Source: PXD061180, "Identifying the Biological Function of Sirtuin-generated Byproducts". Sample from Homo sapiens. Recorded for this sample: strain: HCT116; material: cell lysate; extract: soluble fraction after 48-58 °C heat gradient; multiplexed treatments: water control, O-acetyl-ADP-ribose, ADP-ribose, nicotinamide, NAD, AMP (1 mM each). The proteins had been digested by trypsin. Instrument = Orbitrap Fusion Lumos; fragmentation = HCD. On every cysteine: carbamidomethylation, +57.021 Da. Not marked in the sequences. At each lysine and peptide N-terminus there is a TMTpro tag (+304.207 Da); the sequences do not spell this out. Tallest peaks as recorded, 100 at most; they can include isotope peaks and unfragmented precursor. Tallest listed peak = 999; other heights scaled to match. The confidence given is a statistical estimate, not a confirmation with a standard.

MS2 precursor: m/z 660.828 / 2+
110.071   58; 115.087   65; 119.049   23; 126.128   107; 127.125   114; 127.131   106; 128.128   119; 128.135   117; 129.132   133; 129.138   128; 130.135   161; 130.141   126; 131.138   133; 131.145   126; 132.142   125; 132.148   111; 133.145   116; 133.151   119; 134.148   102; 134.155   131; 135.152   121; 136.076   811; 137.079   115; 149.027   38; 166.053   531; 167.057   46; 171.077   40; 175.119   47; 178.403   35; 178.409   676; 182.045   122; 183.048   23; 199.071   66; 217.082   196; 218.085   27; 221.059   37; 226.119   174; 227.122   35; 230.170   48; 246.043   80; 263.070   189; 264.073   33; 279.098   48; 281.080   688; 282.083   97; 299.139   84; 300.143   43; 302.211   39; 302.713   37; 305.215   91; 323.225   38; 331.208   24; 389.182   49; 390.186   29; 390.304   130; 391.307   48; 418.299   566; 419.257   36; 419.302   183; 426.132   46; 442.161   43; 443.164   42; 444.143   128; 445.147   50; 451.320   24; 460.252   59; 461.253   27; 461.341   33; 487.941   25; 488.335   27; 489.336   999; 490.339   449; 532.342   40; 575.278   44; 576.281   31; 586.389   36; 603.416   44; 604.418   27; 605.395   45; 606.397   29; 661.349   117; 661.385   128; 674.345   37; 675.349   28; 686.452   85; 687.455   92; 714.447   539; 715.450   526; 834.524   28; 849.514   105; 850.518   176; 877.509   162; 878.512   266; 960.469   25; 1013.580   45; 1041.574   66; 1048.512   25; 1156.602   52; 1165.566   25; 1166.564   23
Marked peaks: 489.34 -> b2, 136.08 -> immonium Y, 281.08 -> y2, 418.30 -> b1, 714.45 -> b4, 166.05 -> y1, 490.34 -> b2 isotope, 217.08 -> y2-CH4SO, 263.07 -> y2-H2O, 419.30 -> b1 isotope, 226.12 -> internal PQ, 877.51 -> b5, 130.14 -> tag reporter, 129.13 -> tag reporter, 131.14 -> tag reporter, 134.16 -> tag reporter, 390.30 -> a1, 129.14 -> tag reporter, 444.14 -> y3, 131.15 -> tag reporter, 130.14 -> tag reporter, 132.14 -> tag reporter, 135.15 -> tag reporter, 133.15 -> tag reporter, 128.13 -> tag reporter, 128.14 -> tag reporter, 133.15 -> tag reporter, 137.08 -> immonium Y isotope, 127.13 -> tag reporter, 132.15 -> tag reporter, 126.13 -> tag reporter, 127.13 -> tag reporter, 849.51 -> a5, 134.15 -> tag reporter, 282.08 -> y2 isotope, 305.22 -> tag ion, 686.45 -> a4, 445.15 -> y3 isotope, 389.18 -> internal PQY, 279.10 -> internal YD, 391.31 -> a1 isotope, 167.06 -> y1 isotope, 426.13 -> y3-H2O, 442.16 -> internal YYD, 586.39 -> b3, 227.12 -> internal PQ isotope, 264.07 -> y2-H2O isotope, 461.34 -> a2, 218.09 -> y2-CH4SO isotope
Peptide call: IAPQYYDM[Oxidation], confident
Intensity explained: 70%; Backbone bonds with an ion: 7 of 7; Protein match: ATP-dependent RNA helicase DHX15 (DHX15, O43143); Termini: one end was not made by the enzyme